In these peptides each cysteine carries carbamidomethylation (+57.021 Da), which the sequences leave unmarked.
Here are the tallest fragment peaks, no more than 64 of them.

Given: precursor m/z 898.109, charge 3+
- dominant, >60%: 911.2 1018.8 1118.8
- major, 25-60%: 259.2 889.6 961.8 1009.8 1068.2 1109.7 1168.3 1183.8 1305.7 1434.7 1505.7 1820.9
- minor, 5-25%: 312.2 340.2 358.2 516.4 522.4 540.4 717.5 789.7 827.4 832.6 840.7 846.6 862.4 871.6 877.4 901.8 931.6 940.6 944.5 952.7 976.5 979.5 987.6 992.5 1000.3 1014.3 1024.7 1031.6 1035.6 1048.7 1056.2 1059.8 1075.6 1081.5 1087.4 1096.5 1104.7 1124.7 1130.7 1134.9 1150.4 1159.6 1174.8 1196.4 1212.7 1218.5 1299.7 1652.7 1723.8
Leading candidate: EEVVTVNTPAFAESVTEGDVRWEK
Conf.: 0.99
Formula: C118H182N30O42 | Matched intensity: 63% | Backbone bonds with an ion: 15 of 23 | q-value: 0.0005 | Neutral mass: 2691.305 Da | Stretches of unproven order: V15-E17, G18-D19, V20-K24
Interpreted peaks: 259.2 [b2] | 340.2 [b3-H2O] | 358.2 [b3] | 540.4 [b5-H2O] | 717.5 [y5] | 827.4 [y14++] | 862.4 [y15++] | 889.6 [y7] | 911.2 [y16++] | 952.7 [y17-H2O++] | 961.8 [y17++] | 979.5 [b19-H2O++] | 1009.8 [y18-H2O++] | 1018.8 [y18++] | 1068.2 [y19++] | 1109.7 [y20-H2O++] | 1118.8 [y20++] | 1168.3 [y21++] | 1218.5 [y10] | 1305.7 [y11] | 1434.7 [y12] | 1505.7 [y13] | 1652.7 [y14] | 1723.8 [y15] | 1820.9 [y16]

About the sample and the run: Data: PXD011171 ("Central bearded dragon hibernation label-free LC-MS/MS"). Biological source: Pogona vitticeps. The study profiles transcriptome and proteome changes across the hibernation season in a reptile, the central bearded dragon. Brain, heart and skeletal muscle were taken from three male animals per time point; proteomics compared late hibernation with 2 months post-arousal using label-free quantification. Digestion was done with trypsin. Data were collected on Orbitrap Fusion Lumos. Fragments were measured at unit resolution, so match them within 0.5 m/z.